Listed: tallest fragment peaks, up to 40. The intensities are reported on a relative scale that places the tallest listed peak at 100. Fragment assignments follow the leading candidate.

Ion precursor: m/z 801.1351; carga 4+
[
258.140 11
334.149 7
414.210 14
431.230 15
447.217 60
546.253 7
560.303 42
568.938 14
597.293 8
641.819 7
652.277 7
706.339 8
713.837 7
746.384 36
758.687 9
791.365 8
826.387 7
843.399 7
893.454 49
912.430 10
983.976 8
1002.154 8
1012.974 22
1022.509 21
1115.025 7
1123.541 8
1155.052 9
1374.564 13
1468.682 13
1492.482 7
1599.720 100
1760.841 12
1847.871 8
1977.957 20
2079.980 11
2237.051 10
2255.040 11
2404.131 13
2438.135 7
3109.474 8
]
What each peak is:
1155.052 → y18^2
447.217 → b4
560.303 → b5 +I
893.454 → b8 +EFG
Best candidate: YPSVIEFGKYEIQTWYSSPYPQEYAR, low

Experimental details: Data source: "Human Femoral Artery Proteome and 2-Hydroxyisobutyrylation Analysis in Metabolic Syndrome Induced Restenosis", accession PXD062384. The origin of the sample is Homo sapiens. The protein sample was treated with trypsin for digestion. Source instrument: timsTOF Pro. Where isotope peaks gave a fragment's charge, it was converted to its singly charged m/z.